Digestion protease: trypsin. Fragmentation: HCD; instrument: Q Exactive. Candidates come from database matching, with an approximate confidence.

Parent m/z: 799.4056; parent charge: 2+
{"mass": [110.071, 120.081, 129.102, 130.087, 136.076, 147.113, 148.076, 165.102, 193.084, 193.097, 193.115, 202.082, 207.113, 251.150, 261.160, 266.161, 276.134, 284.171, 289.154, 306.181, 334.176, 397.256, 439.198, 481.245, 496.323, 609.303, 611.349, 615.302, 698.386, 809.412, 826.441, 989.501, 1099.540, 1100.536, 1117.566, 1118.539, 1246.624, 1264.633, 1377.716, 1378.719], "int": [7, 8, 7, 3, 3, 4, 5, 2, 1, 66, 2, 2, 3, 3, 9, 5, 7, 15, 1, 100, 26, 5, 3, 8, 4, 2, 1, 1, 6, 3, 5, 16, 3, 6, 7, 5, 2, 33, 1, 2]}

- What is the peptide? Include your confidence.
  [Carbamidomethyl]-YIFQYQSDVIHK (prob. 0.85)

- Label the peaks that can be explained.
  110.071 = immonium H | 120.081 = immonium F | 129.102 = y1-18 | 130.087 = y1-17 | 136.076 = immonium Y | 147.113 = y1 | 193.097 = a1 | 251.150 = internal IH | 261.160 = internal IF | 266.161 = y2-18 | 276.134 = internal FQ | 284.171 = y2 | 306.181 = a2 | 334.176 = b2 | 397.256 = y3 | 439.198 = internal FQY | 481.245 = b3 | 496.323 = y4 | 609.303 = b4 | 611.349 = y5 | 698.386 = y6 | 809.412 = y7-17 | 826.441 = y7 | 989.501 = y8 | 1100.536 = y9-17 | 1117.566 = y9 | 1246.624 = y10-18 | 1264.633 = y10 | 1377.716 = y11 | 1378.719 = y11 M+1

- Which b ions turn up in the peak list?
  b2, b3 and b4.

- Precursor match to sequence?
  Calculation gives m/z 799.4041, hence an error of +1.9 ppm.

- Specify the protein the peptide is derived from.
  Vitellogenin (NEMVEDRAFT_v1g205229, A7S177), residues 22 to 33.